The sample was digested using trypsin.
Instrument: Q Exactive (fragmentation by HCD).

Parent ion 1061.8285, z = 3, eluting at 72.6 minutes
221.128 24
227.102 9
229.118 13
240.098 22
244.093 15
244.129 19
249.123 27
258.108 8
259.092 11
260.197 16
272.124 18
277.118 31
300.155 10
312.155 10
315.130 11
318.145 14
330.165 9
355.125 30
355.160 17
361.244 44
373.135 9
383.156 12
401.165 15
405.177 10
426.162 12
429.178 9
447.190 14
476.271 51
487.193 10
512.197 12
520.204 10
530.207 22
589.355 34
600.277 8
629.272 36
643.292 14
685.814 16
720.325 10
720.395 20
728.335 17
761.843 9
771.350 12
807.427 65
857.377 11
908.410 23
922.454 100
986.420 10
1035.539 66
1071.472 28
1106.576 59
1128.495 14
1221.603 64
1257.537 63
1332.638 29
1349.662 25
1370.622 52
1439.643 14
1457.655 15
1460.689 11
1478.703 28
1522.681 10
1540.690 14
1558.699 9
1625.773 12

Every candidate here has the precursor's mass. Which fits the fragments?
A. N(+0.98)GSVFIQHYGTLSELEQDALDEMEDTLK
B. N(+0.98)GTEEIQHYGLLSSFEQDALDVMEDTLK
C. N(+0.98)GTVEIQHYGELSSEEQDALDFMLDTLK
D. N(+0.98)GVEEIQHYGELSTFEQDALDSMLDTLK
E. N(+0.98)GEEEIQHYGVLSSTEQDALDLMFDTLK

Option D. Looking at matched b and y ions, we get 3 for A, 3 for B, 5 for C, 27 for D and 8 for E.

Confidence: secure, 98%
Fragment ions:
260.197  y2+
361.244  y3+
476.271  y4+
589.355  y5+
720.395  y6+
807.427  y7+
922.454  y8+
1035.539  y9+
1106.576  y10+
1221.603  y11+
1349.662  y12+
1478.703  y13+
1625.773  y14+
272.124  b3+
401.165  b4+
530.207  b5+
643.292  b6+
771.350  b7+
908.410  b8+
1071.472  b9+
1128.495  b10+
1257.537  b11+
629.272  b11++
1370.622  b12+
685.814  b12++
1457.655  b13+
1558.699  b14+
1332.638  y12-NH3+
1460.689  y13-H2O+
383.156  b4-H2O+
512.197  b5-H2O+
1439.643  b13-H2O+
720.325  b13-H2O++
1540.690  b14-H2O+
244.129  a3+
221.128  int. TF-CO
229.118  int. VE
240.098  int. EQ-H2O
244.093  int. QD
249.123  int. TF
258.108  int. EQ
259.092  int. EE
277.118  int. FE
300.155  int. GEL
312.155  int. ELS-H2O
315.130  int. QDA
330.165  int. ELS
355.125  int. EQD-H2O
373.135  int. EQD
405.177  int. FEQ
447.190  int. LDSM
487.193  int. HYGE
520.204  int. FEQD